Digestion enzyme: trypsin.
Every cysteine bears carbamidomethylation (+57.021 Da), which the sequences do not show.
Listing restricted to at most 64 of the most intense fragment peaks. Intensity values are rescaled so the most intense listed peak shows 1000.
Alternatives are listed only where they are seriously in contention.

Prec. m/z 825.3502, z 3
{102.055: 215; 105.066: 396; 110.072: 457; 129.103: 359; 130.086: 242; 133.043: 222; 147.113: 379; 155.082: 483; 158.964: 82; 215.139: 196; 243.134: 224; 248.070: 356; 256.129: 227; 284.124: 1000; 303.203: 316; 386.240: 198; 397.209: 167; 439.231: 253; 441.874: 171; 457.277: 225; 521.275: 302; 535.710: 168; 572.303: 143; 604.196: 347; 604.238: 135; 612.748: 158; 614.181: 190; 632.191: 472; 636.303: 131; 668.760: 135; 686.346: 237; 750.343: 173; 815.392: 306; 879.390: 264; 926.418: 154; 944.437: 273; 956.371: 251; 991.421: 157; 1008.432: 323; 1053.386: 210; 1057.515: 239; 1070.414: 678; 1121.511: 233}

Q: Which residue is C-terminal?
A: Lysine (K).

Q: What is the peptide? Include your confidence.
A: SCCSHPLNNPGELEENDAM(ox)GVK
Estimated probability: 99%

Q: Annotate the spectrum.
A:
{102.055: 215 imm(E); 105.066: 396 n/a; 110.072: 457 imm(H); 129.103: 359 y(1)-H2O; 130.086: 242 y(1)-NH3; 133.043: 222 imm(C(cam)); 147.113: 379 y(1); 155.082: 483 PG internal; 158.964: 82 n/a; 215.139: 196 EL-CO internal; 243.134: 224 EL internal; 248.070: 356 b(2); 256.129: 227 n/a; 284.124: 1000 PGE internal; 303.203: 316 y(3); 386.240: 198 y(4)-CH4SO; 397.209: 167 PGEL internal; 439.231: 253 PLNN internal; 441.874: 171 n/a; 457.277: 225 y(5)-CH4SO; 521.275: 302 y(5); 535.710: 168 b(9)++; 572.303: 143 y(6)-CH4SO; 604.196: 347 a(5); 604.238: 135 b(11)-NH3++; 612.748: 158 b(11)++; 614.181: 190 b(5)-H2O; 632.191: 472 b(5); 636.303: 131 y(6); 668.760: 135 b(12)-NH3++; 686.346: 237 y(7)-CH4SO; 750.343: 173 y(7); 815.392: 306 y(8)-CH4SO; 879.390: 264 y(8); 926.418: 154 n/a; 944.437: 273 y(9)-CH4SO; 956.371: 251 b(8); 991.421: 157 n/a; 1008.432: 323 y(9); 1053.386: 210 b(9)-NH3; 1057.515: 239 y(10)-CH4SO; 1070.414: 678 b(9); 1121.511: 233 y(10)}

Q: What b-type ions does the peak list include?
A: b2, b5, b8, b9 and b11.

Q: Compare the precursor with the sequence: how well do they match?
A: The theoretical value, m/z 825.3509, yields a relative error of -0.8 ppm.

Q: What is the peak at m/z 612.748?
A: The ion at m/z 612.748 is b(11)++, corresponding to the first 11 residues (SCCSHPLNNPG), charge 2+.

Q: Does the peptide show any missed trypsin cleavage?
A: Count: 0.